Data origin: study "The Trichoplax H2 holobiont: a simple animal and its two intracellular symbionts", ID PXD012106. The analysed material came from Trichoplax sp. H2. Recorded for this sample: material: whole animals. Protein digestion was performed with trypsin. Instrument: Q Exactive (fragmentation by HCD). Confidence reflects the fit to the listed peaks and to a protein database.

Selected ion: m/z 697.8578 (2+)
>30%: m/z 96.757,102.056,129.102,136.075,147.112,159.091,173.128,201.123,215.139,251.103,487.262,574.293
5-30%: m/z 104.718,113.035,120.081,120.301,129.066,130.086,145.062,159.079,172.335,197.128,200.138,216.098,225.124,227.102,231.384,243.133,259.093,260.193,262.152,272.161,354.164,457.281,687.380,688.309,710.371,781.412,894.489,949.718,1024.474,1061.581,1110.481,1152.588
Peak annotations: [(147.11, "y1 +K"), (260.19, "y2 +L"), (710.37, "y6"), (781.41, "y7 +A"), (894.49, "y8 +L"), (1152.59, "y10 +EE"), (243.13, "b2 +EI"), (129.10, "y1-H2O"), (130.09, "y1-NH3"), (225.12, "b2-H2O"), (354.16, "b3-H2O"), (102.06, "a1"), (215.14, "a2"), (272.16, "LAS internal"), (136.08, "imm Y")]
Best match: EIEELASYEALK [0.99]
Share of listed intensity explained: 37%
Backbone bonds with an ion: 6 of 11
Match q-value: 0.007